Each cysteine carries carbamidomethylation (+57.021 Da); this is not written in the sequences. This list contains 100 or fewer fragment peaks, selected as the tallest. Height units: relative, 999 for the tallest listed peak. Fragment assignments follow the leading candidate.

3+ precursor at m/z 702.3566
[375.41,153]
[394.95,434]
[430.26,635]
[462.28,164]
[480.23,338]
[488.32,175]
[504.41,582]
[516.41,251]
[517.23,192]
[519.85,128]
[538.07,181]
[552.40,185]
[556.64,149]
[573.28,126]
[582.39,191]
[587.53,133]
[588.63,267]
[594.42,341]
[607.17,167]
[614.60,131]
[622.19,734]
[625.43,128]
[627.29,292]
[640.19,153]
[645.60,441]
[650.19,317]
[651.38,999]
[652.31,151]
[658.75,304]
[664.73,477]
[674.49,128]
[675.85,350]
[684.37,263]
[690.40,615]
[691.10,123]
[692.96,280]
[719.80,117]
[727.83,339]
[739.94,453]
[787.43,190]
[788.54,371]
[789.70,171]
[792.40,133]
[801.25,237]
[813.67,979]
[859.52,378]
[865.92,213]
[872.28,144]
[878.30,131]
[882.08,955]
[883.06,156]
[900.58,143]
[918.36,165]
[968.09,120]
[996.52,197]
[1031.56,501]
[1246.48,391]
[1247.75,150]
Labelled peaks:
375.41  y3 +VTR
504.41  y4 +E
651.38  y5 +F
788.54  y6 +H
394.95  y6++
859.52  y7 +A
430.26  y7++
1031.56  y9 +GD
516.41  y9++
594.42  y11++ +GV
675.85  y12++ +Y
739.94  y13++ +K
813.67  y14++ +F
882.08  y15++ +H
588.63  y15+++
622.19  y16+++ +T
968.09  y17++ +A
996.52  y18++ +G
664.73  y18+++
480.23  b5
627.29  b6 +F
918.36  b8 +KY
538.07  b10++ +GV
1246.48  b12 +GD
727.83  b14++ +AH
865.92  b16++ +FE
462.28  b5-H2O
900.58  b8-H2O
792.40  b15-H2O++
652.31  y5 isotope
789.70  y6 isotope
Top hit: LGATHFKYGVGDAHFEVTR
Confidence in the match: high, 99%
Close rivals: n/a
PTMs: none; Formula: C96H141N27O27; Theoretical neutral mass: 2104.0490 Da; Precursor mass error: -0.5 ppm; Share of listed intensity explained: 69%; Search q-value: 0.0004; From protein: Anaerobic nitrite reductase NSHB2 (NSHB2, O04985); Protein's organism: Oryza sativa; Order not fixed by the main ion series: G9-V10, G11-D12, V17-R19

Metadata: Species: Oryza sativa. The sample: material: undifferentiated cultured cells; extract: tryptic digest. Protease: trypsin. Mass spectrometer used: LTQ Orbitrap. Fragments were measured at unit resolution, so match them within 0.5 m/z.